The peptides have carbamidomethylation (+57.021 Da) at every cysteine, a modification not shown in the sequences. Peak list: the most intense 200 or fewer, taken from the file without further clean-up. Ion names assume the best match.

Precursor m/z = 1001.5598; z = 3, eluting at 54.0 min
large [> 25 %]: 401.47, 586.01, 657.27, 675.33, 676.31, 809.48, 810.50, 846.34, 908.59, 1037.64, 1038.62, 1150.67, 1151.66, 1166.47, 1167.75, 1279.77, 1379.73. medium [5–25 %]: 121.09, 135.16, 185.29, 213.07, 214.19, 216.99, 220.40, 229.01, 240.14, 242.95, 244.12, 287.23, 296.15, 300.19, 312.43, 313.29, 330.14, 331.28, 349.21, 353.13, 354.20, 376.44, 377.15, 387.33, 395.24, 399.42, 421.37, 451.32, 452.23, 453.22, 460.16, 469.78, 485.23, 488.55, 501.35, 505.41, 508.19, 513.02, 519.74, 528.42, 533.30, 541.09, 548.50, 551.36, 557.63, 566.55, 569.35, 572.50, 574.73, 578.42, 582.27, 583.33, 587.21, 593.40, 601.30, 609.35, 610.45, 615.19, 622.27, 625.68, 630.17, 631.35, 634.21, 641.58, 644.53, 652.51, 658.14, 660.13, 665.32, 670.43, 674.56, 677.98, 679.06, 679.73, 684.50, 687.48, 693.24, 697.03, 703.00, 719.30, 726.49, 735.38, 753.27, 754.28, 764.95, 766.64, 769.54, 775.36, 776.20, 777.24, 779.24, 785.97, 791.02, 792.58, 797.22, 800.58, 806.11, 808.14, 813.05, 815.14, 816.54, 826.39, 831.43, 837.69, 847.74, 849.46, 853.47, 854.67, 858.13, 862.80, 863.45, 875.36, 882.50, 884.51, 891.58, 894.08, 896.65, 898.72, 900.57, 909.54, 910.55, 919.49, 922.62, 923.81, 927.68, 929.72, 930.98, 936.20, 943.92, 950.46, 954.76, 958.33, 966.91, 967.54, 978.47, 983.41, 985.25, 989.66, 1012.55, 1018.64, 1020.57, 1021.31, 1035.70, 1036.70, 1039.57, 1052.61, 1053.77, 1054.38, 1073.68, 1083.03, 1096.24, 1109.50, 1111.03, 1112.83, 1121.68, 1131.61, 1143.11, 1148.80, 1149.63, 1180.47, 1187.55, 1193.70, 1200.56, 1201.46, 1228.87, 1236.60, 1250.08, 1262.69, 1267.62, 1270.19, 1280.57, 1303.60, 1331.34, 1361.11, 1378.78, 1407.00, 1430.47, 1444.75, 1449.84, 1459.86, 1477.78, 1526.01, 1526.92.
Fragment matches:
908.59,y7
1037.64,y8
809.48,y6
1279.77,y10
1150.67,y9
1151.66,y9 iso1
810.50,y6 iso1
1038.62,y8 iso1
548.50,y4
1020.57,y8-NH3
891.58,b9-H2O or y7-NH3
1262.69,y10-NH3
593.40,b6-NH3
792.58,y6-NH3
Call: LVGQVLGEIGSLPDVFVELEVNFFLLR
Certainty: confident
Mods: none; Chemical formula: C142H224N32O39; Matched intensity: 20%; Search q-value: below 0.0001; Measured neutral mass: 3001.658 Da

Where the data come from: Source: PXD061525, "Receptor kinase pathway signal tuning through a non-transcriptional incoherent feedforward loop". Sample species: Arabidopsis thaliana. Sample details: treatment: CLE45 peptide; material: roots; dose: 20 nM; time: 3 h treatment; extract: anti-GFP immunoprecipitate, gel lane 15-250 kDa. Digestion enzyme: trypsin. Note that the instrument was Orbitrap Fusion. MS2 resolution: low (0.5 m/z tolerance).